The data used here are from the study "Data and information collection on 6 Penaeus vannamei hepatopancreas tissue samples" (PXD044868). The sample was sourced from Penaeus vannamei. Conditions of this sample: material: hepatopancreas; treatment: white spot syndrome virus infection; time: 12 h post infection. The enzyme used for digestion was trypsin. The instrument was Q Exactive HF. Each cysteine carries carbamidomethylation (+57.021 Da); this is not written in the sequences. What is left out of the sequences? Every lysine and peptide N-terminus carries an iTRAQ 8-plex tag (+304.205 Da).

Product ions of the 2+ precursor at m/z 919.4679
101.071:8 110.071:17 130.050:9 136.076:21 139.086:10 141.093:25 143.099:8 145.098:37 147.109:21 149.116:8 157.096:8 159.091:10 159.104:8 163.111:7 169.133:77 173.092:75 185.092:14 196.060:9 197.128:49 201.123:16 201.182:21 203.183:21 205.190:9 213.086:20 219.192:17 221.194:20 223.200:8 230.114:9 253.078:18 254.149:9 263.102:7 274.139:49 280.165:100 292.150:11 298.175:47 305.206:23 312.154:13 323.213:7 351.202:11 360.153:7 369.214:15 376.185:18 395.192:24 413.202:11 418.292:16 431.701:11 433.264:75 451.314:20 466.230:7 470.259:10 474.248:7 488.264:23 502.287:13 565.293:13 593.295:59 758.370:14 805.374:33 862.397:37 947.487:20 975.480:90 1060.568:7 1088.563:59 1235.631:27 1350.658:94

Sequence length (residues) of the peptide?
It contains 14 residues.

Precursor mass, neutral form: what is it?
1836.921 Da [(m/z − 1.00728) × 2].

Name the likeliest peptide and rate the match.
QCPDGLLFDPVTAT - secure

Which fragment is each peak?
101.071 → immonium Q
169.133 → internal PV-CO
173.092 → y(2)-H2O
185.092 → internal PD-CO
197.128 → internal PV
201.123 → internal VT
213.086 → internal PD
263.102 → internal FD
274.139 → y(3)-H2O
280.165 → internal PVT-H2O
292.150 → y(3)
298.175 → internal PVT
312.154 → internal DPV
360.153 → internal FDP
376.185 → internal LFD
413.202 → internal DPVT
433.264 → b(1)
470.259 → y(5)-H2O
488.264 → y(5)
593.295 → b(2)
805.374 → b(4)
862.397 → b(5)
947.487 → a(6)
975.480 → b(6)
1060.568 → a(7)
1088.563 → b(7)
1235.631 → b(8)
1350.658 → b(9)

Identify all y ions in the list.
y3 and y5.

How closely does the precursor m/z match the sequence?
Calculation gives m/z 919.4690, hence an error of -1.2 ppm.

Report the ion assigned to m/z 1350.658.
The ion observed at m/z 1350.658 is b(9). It represents the first 9 residues (QCPDGLLFD), charge 1+.

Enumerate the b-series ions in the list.
b1, b2, b4, b5, b6, b7, b8 and b9.